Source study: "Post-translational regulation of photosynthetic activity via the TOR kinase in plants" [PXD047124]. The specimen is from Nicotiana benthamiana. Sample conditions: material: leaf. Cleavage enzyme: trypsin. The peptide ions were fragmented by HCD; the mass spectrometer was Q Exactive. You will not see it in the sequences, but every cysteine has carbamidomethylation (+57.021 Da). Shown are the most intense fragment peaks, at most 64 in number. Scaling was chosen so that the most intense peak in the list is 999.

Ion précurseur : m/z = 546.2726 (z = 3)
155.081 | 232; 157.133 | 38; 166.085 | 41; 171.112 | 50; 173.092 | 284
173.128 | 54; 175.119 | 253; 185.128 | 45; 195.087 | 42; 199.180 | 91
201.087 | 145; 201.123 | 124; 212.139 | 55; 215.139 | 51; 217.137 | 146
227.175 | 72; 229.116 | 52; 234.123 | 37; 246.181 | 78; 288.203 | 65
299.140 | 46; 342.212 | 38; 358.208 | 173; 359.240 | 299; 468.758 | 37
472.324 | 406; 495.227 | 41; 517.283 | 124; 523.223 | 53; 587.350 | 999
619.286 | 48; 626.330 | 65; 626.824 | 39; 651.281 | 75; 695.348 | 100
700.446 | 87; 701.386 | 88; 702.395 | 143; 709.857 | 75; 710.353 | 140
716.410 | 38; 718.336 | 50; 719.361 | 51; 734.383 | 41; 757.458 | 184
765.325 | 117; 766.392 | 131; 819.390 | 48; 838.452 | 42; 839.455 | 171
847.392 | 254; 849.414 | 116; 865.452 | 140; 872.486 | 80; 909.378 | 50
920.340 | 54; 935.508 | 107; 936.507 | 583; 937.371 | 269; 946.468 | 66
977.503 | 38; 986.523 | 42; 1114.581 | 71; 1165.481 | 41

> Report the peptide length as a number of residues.
Residues: 16.

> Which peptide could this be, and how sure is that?
1. AEQGHGANN[+0.9840]GIDIAIR - 99%

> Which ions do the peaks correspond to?
internal IA-CO at 157.13, internal GI at 171.11, a2 at 173.09, y1 at 175.12, internal IA at 185.13, internal GH at 195.09, b2 at 201.09, internal ID-CO at 201.12, internal ID at 229.12, y2 at 288.20, y3-NH3 at 342.21, y3 at 359.24, y4 at 472.32, a5 at 495.23, b5 at 523.22, y5 at 587.35, y12++ at 626.33, b7 at 651.28, y14-H2O++ at 709.86, y14-NH3++ at 710.35, y7 at 757.46, b8 at 765.33, y8 at 872.49, a10 at 909.38, b10-NH3 at 920.34, b10 at 937.37, y9 at 986.52, y11 at 1114.58, b12 at 1165.48

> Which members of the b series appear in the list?
b2, b5, b7, b8, b10 and b12.

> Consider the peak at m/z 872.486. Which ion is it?
At m/z 872.486 the ion is y8, which denotes the last 8 residues (NGIDIAIR), charge 1+.